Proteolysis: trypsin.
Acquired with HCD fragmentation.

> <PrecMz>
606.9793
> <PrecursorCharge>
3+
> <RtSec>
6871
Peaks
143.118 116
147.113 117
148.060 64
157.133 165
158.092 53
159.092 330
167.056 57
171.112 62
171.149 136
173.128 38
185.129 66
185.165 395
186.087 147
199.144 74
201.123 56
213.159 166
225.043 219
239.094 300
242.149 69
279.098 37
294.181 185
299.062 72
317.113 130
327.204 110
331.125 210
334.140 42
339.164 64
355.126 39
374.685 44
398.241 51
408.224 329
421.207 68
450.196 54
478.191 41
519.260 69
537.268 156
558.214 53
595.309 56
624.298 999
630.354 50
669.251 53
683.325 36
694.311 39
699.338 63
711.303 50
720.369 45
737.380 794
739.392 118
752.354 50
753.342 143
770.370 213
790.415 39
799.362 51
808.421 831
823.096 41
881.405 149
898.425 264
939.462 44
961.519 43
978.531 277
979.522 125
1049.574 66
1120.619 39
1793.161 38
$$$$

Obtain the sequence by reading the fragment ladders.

Precursor neutral mass is 1817.916 Da (m/z 606.9793, charge state 3+).

Here is the y series, read from the C-terminus and starting from water plus a proton (19.018):
y1 147.113: +128.095 = K
y2 294.181: +147.068 = F
y3 408.224: +114.043 = N
y4 537.268: +129.044 = E
y5 624.298: +87.030 = S
y6 737.380: +113.082 = L/I
y7 808.421: +71.041 = A
y9 978.531: +170.110 = possibly A + V, or G + L/I (order not shown)
y10 1049.574: +71.043 = A
y11 1120.619: +71.045 = A
Step from the final y ion to the whole peptide (MH+): 698.30 = a gap of unknown composition

With a proton (1.007) as the starting point, the b ladder from the N-terminus reads:
b2 213.159: +212.152 = possibly L/I + V (order not shown)
b3 327.204: +114.045 = N
b4 398.241: +71.037 = A
b ion 699.338: +301.097 = possibly D + W (order not shown)
b ion 770.370: +71.032 = A
b ion 898.425: +128.055 = possibly Q, or A + G (order not shown)

The complement of y 978.531 lies 57.03 from b 898.425: G
The complement of y 808.421 lies 113.08 from b 898.425: L/I

Partial sequence: [212.152]NA[301.097]AAGLALSENFK. L stands for leucine or isoleucine, which have the same mass.

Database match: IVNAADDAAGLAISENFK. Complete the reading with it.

Gap 212.152 -> IV (212.152)
Gap 301.097 -> ADD (301.091)
Calculated mass 1817.916 Da; observed 1817.916 Da.

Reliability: very strong, 99%
Fragment annotation: {"143.118": "int GL-CO", "147.113": "y1", "157.133": "int LA-CO", "158.092": "int NA-CO", "171.112": "int GL", "173.128": "int IS-CO", "185.129": "int LA", "185.165": "a2", "186.087": "int NA", "201.123": "int IS", "213.159": "b2", "242.149": "int AGL", "294.181": "y2", "327.204": "b3", "331.125": "int SEN", "398.241": "b4", "408.224": "y3", "478.191": "int SENF", "519.260": "y4-H2O", "537.268": "y4", "624.298": "y5", "699.338": "b7", "720.369": "y6-NH3", "737.380": "y6", "752.354": "b8-H2O", "753.342": "b8-NH3", "770.370": "b8", "790.415": "y7-H2O", "808.421": "y7", "881.405": "b10-NH3", "898.425": "b10", "978.531": "y9", "1049.574": "y10", "1120.619": "y11"}